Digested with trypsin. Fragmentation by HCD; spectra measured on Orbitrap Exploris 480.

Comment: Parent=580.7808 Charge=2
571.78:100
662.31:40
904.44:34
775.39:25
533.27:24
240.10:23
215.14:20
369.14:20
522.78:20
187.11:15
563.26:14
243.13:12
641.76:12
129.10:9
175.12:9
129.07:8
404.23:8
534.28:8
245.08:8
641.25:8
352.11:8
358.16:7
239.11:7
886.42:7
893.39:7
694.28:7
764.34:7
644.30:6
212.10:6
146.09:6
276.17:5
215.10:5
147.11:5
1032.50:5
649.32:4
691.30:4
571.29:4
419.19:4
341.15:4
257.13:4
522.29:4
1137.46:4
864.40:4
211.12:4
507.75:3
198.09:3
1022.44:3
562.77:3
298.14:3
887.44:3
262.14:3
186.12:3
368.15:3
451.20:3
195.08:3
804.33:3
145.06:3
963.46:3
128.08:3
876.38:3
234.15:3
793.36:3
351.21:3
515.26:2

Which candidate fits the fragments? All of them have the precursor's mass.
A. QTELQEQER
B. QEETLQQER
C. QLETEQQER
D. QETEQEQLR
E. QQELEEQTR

The answer is QQELEEQTR, option E.

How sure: high, 99%
Identified fragments:
* 571.78 = parent-18^2+
* 662.31 = y(5)
* 904.44 = y(7)
* 775.39 = y(6)
* 533.27 = y(4)
* 240.10 = b(2)-17
* 215.14 = internal EL-28
* 369.14 = b(3)-17
* 243.13 = internal EL
* 175.12 = y(1)
* 404.23 = y(3)
* 239.11 = b(2)-18
* 886.42 = y(7)-18
* 644.30 = y(5)-18
* 276.17 = y(2)
* 1032.50 = y(8)
* 257.13 = b(2)
* 507.75 = y(8)-18^2+
* 368.15 = b(3)-18
* 515.26 = y(4)-18